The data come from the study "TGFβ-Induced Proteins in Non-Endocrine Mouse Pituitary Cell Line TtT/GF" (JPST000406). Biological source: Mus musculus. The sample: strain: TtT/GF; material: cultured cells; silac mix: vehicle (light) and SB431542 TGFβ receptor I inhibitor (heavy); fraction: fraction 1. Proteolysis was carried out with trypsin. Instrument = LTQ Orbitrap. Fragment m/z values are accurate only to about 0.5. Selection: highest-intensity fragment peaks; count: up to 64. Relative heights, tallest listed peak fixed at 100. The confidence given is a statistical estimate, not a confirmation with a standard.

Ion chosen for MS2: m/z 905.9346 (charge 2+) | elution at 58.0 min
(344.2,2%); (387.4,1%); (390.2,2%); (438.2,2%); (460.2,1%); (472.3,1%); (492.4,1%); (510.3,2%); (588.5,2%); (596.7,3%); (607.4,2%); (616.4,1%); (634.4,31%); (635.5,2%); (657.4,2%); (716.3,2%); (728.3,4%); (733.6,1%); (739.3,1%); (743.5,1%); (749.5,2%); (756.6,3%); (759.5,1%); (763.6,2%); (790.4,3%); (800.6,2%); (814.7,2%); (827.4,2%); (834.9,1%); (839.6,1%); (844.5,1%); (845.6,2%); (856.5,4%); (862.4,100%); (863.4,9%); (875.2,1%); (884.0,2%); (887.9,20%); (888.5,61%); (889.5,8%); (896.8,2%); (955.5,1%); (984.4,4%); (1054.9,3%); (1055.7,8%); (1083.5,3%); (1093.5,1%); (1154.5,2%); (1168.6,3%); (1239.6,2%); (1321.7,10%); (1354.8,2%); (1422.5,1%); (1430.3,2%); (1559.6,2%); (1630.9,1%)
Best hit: AQQEDALAQQAFEEAR[Label:13C(6)]
ID confidence: confident, 99%
PTMs: a heavy SILAC label on R16 | Monoisotopic mass: 1809.8589 Da | Mass error: -2.3 ppm | Matched intensity: 11% | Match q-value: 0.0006 | Measured neutral mass: 1809.855 Da | Residues the ladder does not order: A1-D5, A15-R16
Labelled peaks: 1055.7 = y(9), 984.4 = y(8), 856.5 = y(7), 1083.5 = b(10), 1168.6 = y(10), 657.4 = y(5), 896.8 = precursor-H2O^2+, 1559.6 = b(14), 1239.6 = y(11), 510.3 = y(4), 1154.5 = b(11), 827.4 = b(8), 955.5 = b(9)